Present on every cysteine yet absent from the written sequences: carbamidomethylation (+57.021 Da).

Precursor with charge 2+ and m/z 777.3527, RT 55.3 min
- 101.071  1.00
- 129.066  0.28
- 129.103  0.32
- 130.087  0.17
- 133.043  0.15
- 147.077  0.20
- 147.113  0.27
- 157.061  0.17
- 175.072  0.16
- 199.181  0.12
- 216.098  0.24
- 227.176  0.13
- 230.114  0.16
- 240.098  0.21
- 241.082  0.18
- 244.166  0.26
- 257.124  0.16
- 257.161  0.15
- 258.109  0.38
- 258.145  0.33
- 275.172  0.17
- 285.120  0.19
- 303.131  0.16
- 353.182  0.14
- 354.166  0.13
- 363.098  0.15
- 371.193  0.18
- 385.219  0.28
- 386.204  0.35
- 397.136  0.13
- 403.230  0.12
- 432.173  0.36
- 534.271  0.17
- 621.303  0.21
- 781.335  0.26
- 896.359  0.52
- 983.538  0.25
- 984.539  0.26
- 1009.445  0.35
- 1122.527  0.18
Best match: SSQELLDCSMQQK
Confidence: high, 99%
Modifications: only the fixed ones | Molecular formula: C61H104N18O25S2 | Error: +3.0 ppm | Explained intensity: 84% | Bond coverage: 11 of 12 | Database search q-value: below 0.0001 | From protein: A-kinase anchor protein 9 (Akap9, Q70FJ1) | Protein positions: 3010-3022 | Measured neutral mass: 1552.691 Da | Residues the ladder does not order: none
Fragment ions: 101.071: imm. Q; 129.103: y1-H2O; 130.087: y1-NH3; 133.043: imm. C(cam); 147.077: a2; 147.113: y1; 157.061: b2-H2O; 175.072: b2; 199.181: internal LL-CO; 216.098: internal SQ; 227.176: internal LL; 230.114: internal QE-CO; 240.098: internal QE-H2O; 257.124: internal QQ; 257.161: y2-H2O; 258.109: internal QE; 258.145: y2-NH3; 275.172: y2; 285.120: b3-H2O; 303.131: b3; 353.182: internal QEL-H2O; 363.098: internal DCS; 371.193: internal QEL; 385.219: y3-H2O; 386.204: y3-NH3; 403.230: y3; 432.173: b4; 534.271: y4; 621.303: y5; 781.335: y6; 896.359: y7; 1009.445: y8; 1122.527: y9

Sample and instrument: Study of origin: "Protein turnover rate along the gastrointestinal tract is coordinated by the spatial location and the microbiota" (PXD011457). The sample was sourced from Mus musculus. Experimental condition: fraction: SAX fraction pH 11. Peptides were produced with trypsin as the protease. Fragmentation used: HCD.